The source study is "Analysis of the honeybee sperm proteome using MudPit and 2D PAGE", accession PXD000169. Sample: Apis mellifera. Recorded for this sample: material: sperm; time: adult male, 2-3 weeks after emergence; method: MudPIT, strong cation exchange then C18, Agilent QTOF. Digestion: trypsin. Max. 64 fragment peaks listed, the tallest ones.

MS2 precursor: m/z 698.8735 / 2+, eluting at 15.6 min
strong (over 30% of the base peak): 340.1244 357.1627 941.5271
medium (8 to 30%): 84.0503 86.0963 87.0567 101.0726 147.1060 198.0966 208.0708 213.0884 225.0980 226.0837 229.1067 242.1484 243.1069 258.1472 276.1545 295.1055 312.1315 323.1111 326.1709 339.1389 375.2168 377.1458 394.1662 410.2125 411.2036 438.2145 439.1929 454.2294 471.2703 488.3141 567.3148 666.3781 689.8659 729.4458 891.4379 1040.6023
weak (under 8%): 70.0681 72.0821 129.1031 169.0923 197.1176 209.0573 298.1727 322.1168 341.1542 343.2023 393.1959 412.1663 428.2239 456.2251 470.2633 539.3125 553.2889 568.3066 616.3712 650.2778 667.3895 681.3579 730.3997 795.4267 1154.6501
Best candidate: QNNVPDIQIVEK (very high)
Modified residues: none | Formula: C60H101N17O21 | Monoisotopic mass: 1395.7358 Da | Share of listed intensity explained: 70% | Bond coverage: 9 of 11 | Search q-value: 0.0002 | Source protein: L-2-hydroxyglutarate dehydrogenase, mitochondrial (410999, A0A7M7GZX1) | Species: Apis mellifera | Measured neutral mass: 1395.732 Da | Cleavage: one end was not made by the enzyme | Order taken from the database: Q1-N2, E11-K12
Ion assignments: 941.5271 is y8, 357.1627 is b3, 340.1244 is b3-NH3, 243.1069 is b2, 454.2294 is PDIQ internal, 689.8659 is prec-H2O++, 339.1389 is b3-H2O, 567.3148 is PDIQI internal, 471.2703 is y8++, 225.0980 is b2-H2O, 438.2145 is b4-H2O, 375.2168 is y3, 226.0837 is b2-NH3, 86.0963 is immonium L/I, 258.1472 is y2-H2O, 213.0884 is PD internal, 729.4458 is y6, 666.3781 is PDIQIV internal, 326.1709 is PDI internal, 87.0567 is immonium N, 891.4379 is b8-H2O, 101.0726 is a1, 439.1929 is b4-NH3, 276.1545 is y2, 242.1484 is IQ internal, 488.3141 is y4, 1040.6023 is y9, 129.1031 is y1-H2O, 456.2251 is b4, 470.2633 is DIQI internal, 553.2889 is b5, 70.0681 is immonium P, 616.3712 is y5, 428.2239 is a4, 1154.6501 is y10, 72.0821 is immonium V, 650.2778 is b6-H2O, 667.3895 is PDIQIV internal M+1